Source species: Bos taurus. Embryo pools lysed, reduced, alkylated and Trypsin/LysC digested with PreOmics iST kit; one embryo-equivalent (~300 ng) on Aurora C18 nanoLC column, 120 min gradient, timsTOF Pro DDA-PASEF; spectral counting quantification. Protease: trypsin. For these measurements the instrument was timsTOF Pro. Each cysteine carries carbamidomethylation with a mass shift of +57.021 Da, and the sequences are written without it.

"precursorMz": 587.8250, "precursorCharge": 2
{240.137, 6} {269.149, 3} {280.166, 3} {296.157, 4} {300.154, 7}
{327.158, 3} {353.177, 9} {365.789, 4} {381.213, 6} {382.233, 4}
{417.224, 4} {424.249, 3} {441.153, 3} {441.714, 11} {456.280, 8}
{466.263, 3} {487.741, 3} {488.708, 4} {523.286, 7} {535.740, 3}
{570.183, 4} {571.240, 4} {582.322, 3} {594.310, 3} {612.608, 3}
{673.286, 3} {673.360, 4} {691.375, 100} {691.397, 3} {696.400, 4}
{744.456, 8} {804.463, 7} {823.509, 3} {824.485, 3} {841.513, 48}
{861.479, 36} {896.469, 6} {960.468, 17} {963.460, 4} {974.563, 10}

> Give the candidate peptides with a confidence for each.
EALGLPAAASFK
Posterior probability: 99%

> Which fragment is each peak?
381.21: y3
523.29: y5
691.38: y7
804.46: y8
861.48: y9
974.56: y10
673.36: y7-H2O
296.16: b3-H2O
353.18: b4-H2O
466.26: b5-H2O

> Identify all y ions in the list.
y3, y5, y7, y8, y9 and y10.